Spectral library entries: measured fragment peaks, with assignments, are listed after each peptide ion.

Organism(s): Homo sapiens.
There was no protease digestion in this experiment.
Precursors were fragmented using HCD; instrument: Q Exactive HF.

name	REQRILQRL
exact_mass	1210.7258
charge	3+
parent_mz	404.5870
(366.8914; 100) | (86.0978; 57) [imm. L/I] | (84.0822; 22) | (387.2059; 22)
(361.9005; 22) | (120.0822; 19) | (467.7323; 17) | (129.1037; 15)
(463.8034; 14) [y7^2] | (541.8123; 13) | (286.1534; 13) [b2] | (110.0727; 13)
(361.2157; 12) | (132.1033; 11) [y1] | (480.2355; 11) | (231.1515; 10)
(477.2909; 10) | (407.2607; 9) | (398.9113; 9) [parent-17^3] | (102.0564; 9) [imm. E]
(384.9035; 8) | (354.6790; 7) | (258.1468; 7) | (520.3095; 7)
(529.3516; 7) [y4] | (240.1370; 7) | (285.6620; 7) [b4^2] | (324.2050; 6)
(550.3262; 6) | (122.0826; 6) | (173.0938; 6) | (416.2661; 6) [y3]
(154.0877; 6) | (527.2704; 6) | (84.0458; 5) [imm. E-18] | (462.7765; 5) [b7^2]
(130.0666; 5) | (157.1350; 5) | (450.2504; 5) | (213.8647; 5)
Match confidence: 90%
Other contenders: ERRQLIQLR, probability 5%